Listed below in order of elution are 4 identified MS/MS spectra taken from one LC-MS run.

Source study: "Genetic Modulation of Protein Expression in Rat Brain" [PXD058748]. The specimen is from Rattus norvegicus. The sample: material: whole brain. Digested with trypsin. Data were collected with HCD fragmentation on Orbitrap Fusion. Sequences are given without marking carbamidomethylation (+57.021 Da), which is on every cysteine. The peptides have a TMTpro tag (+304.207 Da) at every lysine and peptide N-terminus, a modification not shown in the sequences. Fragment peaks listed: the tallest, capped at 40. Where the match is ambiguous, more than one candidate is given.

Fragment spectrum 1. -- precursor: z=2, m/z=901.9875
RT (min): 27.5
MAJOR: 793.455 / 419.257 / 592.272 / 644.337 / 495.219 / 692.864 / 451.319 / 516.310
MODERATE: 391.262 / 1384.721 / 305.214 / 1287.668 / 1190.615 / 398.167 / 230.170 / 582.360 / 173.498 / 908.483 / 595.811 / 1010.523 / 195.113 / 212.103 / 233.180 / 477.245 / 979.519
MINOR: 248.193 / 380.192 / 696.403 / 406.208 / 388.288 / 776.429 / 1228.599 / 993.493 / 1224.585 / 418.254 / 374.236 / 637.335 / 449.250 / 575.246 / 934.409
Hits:
* NPPPNADPNMK: 0.99
Chemical formula: C66[13C]14H129N17[15N]4O23S
Matched intensity: 90%
Bond coverage: 9 of 10
Measured neutral mass: 1801.960 Da
Labelled peaks: 451.319 (y1), 582.360 (y2), 696.403 (y3), 793.455 (y4), 908.483 (y5), 979.519 (y6), 1190.615 (y8), 595.811 (y8²⁺), 1287.668 (y9), 644.337 (y9²⁺), 1384.721 (y10), 692.864 (y10²⁺), 419.257 (b1), 516.310 (b2), 1010.523 (b7), 776.429 (y4-NH3), 993.493 (b7-NH3), 391.262 (a1), 195.113 (int. PP), 212.103 (int. PN), 380.192 (int. PPNA), 398.167 (int. PNAD), 406.208 (int. PPPN), 477.245 (int. PPPNA), 495.219 (int. PPNAD), 592.272 (int. PPPNAD), 305.214 (tag ion)

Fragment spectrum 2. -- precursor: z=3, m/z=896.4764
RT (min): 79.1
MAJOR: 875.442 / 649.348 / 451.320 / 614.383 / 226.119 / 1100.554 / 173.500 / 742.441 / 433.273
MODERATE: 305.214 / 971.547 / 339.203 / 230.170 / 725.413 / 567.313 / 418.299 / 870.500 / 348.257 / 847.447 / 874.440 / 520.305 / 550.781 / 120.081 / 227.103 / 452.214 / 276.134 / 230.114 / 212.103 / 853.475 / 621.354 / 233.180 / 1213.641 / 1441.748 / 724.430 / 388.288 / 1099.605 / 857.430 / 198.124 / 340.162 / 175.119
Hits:
* QSEPEPQILDFQTQQYK: 0.99
Chemical formula: C108[13C]14H189N25[15N]4O38
Matched intensity: 85%
Bond coverage: 13 of 16
Measured neutral mass: 2686.407 Da
Labelled peaks: 451.320 (y1), 614.383 (y2), 742.441 (y3), 870.500 (y4), 971.547 (y5), 1099.605 (y6), 433.273 (b1), 520.305 (b2), 649.348 (b3), 875.442 (b5), 1100.554 (b7), 1213.641 (b8), 1441.748 (b10), 724.430 (y3-H2O), 725.413 (y3-NH3), 853.475 (y4-NH3), 857.430 (b5-H2O), 621.354 (a3), 847.447 (a5), 198.124 (int. PQ-CO), 212.103 (int. QT-H2O), 226.119 (int. PQ), 227.103 (int. EP), 230.114 (int. QT), 276.134 (int. FQ), 339.203 (int. PQI), 452.214 (int. PEPQ), 567.313 (int. PQILD), 120.081 (imm F), 305.214 (tag ion)

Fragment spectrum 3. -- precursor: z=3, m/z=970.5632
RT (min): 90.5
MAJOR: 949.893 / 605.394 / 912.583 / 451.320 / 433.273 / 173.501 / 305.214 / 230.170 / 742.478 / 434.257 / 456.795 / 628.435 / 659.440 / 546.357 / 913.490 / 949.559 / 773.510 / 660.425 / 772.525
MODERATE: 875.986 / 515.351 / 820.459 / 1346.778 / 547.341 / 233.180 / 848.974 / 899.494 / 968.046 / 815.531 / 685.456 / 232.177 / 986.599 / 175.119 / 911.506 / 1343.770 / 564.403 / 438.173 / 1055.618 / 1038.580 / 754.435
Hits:
* QILLGPNTGLSGGM(+15.99)PGALPPLPGK: 0.90
Chemical formula: C119[13C]14H223N29[15N]4O36S
Matched intensity: 41%
Bond coverage: 8 of 23
Measured neutral mass: 2908.668 Da
Labelled peaks: 451.320 (y1), 605.394 (y3), 815.531 (y5), 912.583 (y6), 456.795 (y6²⁺), 433.273 (b1), 546.357 (b2), 659.440 (b3), 772.525 (b4), 305.214 (tag ion)

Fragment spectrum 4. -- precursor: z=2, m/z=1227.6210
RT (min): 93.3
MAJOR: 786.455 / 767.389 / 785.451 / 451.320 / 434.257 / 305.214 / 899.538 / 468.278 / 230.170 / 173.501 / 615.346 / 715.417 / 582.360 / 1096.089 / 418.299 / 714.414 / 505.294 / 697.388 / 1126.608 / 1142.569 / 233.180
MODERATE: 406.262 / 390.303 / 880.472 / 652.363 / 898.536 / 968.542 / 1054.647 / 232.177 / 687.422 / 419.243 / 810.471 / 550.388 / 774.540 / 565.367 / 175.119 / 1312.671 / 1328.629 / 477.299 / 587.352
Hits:
* EAFDLFDADGTGTIDMK: 0.99
Chemical formula: C96[13C]14H170N20[15N]4O36S
Matched intensity: 42%
Bond coverage: 12 of 16
Measured neutral mass: 2453.227 Da
Labelled peaks: 451.320 (y1), 582.360 (y2), 697.388 (y3), 810.471 (y4), 968.542 (y6), 1126.608 (y8), 1312.671 (y10), 434.257 (b1), 505.294 (b2), 652.363 (b3), 767.389 (b4), 880.472 (b5), 1142.569 (b7), 1328.629 (b9), 406.262 (a1), 477.299 (a2), 305.214 (tag ion)